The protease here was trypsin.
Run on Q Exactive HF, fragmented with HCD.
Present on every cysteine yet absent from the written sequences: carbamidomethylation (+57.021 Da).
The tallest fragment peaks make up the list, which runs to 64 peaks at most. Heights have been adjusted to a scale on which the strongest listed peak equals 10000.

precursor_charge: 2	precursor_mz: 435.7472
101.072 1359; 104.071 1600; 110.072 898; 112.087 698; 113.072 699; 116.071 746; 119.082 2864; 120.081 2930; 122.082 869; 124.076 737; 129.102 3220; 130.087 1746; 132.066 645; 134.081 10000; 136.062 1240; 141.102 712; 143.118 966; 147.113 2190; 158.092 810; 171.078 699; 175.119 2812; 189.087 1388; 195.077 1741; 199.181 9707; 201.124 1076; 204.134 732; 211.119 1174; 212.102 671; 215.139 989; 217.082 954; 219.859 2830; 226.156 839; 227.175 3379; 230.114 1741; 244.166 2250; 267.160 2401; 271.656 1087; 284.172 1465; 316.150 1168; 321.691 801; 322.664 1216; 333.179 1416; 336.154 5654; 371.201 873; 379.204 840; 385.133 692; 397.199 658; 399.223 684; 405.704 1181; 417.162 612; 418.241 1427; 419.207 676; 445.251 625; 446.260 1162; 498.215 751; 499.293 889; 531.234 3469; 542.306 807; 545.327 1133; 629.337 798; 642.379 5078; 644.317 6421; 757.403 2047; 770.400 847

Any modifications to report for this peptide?
No reportable modification.

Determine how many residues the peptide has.
The peptide has 7 residues.

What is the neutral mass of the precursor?
Take the m/z, subtract 1.00728, multiply what remains by 2, and you get 869.480 Da.

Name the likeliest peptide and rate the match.
LLICSHK
Estimated probability: 99%

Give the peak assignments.
* 147.113 = y1
* 284.172 = y2
* 371.201 = y3
* 531.234 = y4
* 644.317 = y5
* 322.664 = y5++
* 757.403 = y6
* 379.204 = y6++
* 227.175 = b2
* 129.102 = y1-H2O
* 130.087 = y1-NH3
* 199.181 = a2
* 498.215 = ICSH internal
* 110.072 = imm H